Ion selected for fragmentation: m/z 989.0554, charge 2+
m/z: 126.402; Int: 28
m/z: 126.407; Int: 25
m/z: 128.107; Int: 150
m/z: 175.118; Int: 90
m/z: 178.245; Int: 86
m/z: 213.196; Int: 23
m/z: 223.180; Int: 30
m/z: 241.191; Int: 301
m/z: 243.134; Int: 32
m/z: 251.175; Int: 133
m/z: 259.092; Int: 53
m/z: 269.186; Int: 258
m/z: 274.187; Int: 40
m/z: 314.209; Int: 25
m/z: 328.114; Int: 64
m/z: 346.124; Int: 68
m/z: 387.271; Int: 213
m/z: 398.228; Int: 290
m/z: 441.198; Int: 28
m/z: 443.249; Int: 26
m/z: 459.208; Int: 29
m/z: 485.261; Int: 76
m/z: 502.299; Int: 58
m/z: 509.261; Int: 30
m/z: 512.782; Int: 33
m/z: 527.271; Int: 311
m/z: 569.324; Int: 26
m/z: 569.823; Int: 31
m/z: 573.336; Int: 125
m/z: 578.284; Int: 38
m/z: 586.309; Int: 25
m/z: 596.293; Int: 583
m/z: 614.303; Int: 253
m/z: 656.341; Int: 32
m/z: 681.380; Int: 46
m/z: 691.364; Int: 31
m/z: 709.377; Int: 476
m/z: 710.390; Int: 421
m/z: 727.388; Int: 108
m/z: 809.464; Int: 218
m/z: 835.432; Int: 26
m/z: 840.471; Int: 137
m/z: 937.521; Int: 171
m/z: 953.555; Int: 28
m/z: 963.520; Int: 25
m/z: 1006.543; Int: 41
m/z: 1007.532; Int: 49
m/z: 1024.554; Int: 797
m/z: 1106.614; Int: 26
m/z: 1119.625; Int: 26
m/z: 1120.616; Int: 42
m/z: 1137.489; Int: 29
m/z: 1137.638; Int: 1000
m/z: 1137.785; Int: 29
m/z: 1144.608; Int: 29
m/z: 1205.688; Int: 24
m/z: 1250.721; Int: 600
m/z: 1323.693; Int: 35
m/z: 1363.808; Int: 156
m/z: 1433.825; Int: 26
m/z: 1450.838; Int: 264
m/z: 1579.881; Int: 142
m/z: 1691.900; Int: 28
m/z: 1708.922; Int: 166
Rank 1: (+42.01)-ILEESLIISQVHADLVR 0.90
Modifications: acetylation on the N-terminus
Mass error: +1.0 ppm
Backbone bonds with an ion: 15 of 16
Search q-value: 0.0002
Stretches of unproven order: I1-L2
Peak annotations: [(175.118, "y1"), (274.187, "y2"), (387.271, "y3"), (502.299, "y4"), (573.336, "y5"), (710.390, "y6"), (809.464, "y7"), (937.521, "y8"), (1024.554, "y9"), (512.782, "y9²⁺"), (1137.638, "y10"), (569.324, "y10²⁺"), (1250.721, "y11"), (1363.808, "y12"), (1450.838, "y13"), (1579.881, "y14"), (1708.922, "y15"), (269.186, "b2"), (398.228, "b3"), (527.271, "b4"), (614.303, "b5"), (727.388, "b6"), (840.471, "b7"), (953.555, "b8"), (1006.543, "y9-H2O"), (1007.532, "y9-NH3"), (1119.625, "y10-H2O"), (1120.616, "y10-NH3"), (1691.900, "y15-NH3"), (251.175, "b2-H2O"), (509.261, "b4-H2O"), (596.293, "b5-H2O"), (709.377, "b6-H2O"), (128.107, "a1"), (241.191, "a2"), (586.309, "a5"), (243.134, "internal LE"), (259.092, "internal EE"), (314.209, "internal SLI"), (328.114, "internal EES-H2O"), (346.124, "internal EES"), (443.249, "internal ESLI"), (459.208, "internal LEES"), (569.823, "y10²⁺ isotope")]

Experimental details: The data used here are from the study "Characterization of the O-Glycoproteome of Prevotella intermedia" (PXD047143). The sample under study is from Prevotella intermedia ATCC 25611 = DSM 20706. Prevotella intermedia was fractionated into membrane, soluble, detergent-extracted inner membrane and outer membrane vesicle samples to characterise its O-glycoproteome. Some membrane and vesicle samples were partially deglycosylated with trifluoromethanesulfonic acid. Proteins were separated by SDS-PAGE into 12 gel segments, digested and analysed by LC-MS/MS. Sample conditions: strain: ATCC 25611. Enzymatic digestion was performed using trypsin. The mass spectrometer used was Orbitrap Fusion Lumos, with HCD as the fragmentation method.